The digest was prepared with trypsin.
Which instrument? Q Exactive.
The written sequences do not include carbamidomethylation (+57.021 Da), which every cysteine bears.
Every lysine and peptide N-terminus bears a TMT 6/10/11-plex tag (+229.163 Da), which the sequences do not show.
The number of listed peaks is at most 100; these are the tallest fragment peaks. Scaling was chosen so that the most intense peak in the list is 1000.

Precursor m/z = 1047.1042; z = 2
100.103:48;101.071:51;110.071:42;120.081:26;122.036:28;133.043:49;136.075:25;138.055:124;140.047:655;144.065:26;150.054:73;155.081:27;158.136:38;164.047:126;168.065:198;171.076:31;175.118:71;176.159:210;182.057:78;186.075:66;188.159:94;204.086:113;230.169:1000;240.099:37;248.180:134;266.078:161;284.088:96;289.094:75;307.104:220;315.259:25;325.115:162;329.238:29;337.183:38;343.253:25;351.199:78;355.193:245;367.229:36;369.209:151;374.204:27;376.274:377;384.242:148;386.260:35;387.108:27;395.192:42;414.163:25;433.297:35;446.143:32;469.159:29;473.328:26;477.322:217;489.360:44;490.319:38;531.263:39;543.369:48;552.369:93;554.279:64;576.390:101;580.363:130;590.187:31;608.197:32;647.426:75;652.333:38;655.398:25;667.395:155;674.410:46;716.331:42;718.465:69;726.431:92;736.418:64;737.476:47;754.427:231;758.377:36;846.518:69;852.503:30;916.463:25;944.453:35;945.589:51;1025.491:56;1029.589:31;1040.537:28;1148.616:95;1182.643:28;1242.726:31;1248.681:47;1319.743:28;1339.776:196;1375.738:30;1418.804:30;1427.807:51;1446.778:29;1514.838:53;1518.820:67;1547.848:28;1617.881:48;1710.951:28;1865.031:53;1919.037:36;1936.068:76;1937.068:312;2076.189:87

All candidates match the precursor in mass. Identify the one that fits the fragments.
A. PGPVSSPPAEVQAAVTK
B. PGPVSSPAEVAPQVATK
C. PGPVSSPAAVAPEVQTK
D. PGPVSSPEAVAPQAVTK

Candidate A, PGPVSSPPAEVQAAVTK.

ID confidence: confident, 99%
Peak labels: 101.07 Q immonium, 230.17 whole tag, 376.27 y1, 384.24 b2, 395.19 internal PPAE, 477.32 y2, 552.37 a4, 576.39 y3, 580.36 b4, 647.43 y4, 667.40 b5, 718.47 y5, 726.43 a6, 736.42 b6-H2O, 754.43 b6, 846.52 y6, 945.59 y7, 1148.62 b10, 1242.73 y10, 1339.78 y11, 1375.74 b12, 1446.78 b13